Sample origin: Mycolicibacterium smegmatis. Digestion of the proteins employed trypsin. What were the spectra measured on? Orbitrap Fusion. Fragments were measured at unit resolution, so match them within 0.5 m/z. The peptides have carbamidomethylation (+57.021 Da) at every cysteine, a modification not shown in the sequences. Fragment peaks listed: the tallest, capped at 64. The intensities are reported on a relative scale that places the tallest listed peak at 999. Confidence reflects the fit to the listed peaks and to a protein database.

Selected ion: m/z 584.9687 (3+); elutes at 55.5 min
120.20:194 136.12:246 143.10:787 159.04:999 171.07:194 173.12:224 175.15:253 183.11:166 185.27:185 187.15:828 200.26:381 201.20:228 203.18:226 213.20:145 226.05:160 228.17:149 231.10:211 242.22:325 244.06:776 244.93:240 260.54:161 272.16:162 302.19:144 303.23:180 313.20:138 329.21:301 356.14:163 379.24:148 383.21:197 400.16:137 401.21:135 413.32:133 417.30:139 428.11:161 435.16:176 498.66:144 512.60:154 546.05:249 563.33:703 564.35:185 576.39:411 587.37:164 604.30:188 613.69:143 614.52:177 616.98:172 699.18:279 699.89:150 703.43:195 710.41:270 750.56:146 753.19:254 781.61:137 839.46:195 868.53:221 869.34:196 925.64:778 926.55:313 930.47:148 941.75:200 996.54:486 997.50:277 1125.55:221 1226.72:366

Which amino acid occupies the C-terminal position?
Lysine, symbol K.

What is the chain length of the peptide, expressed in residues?
Number of residues: 17.

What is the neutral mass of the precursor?
The value is 1751.884 Da, the product of (m/z − 1.00728) and 3.

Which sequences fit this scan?
DAGIAVTEAGSAFPYRK
Est. probability: 0.99

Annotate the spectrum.
303.23 = y2+ | 563.33 = y4+ | 710.41 = y5+ | 868.53 = y7+ | 925.64 = y8+ | 996.54 = y9+ | 1125.55 = y10+ | 1226.72 = y11+ | 613.69 = y11++ | 699.18 = y13++ | 187.15 = b2+ | 244.06 = b3+ | 428.11 = b5+ | 379.24 = b8++ | 226.05 = b3-H2O+ | 159.04 = a2+ | 329.21 = a4+ | 120.20 = immonium F | 136.12 = immonium Y | 564.35 = y4+ isotope | 926.55 = y8+ isotope | 997.50 = y9+ isotope

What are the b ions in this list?
b2, b3, b5 and b8.

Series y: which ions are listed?
y2, y4, y5, y7, y8, y9, y10, y11 and y13.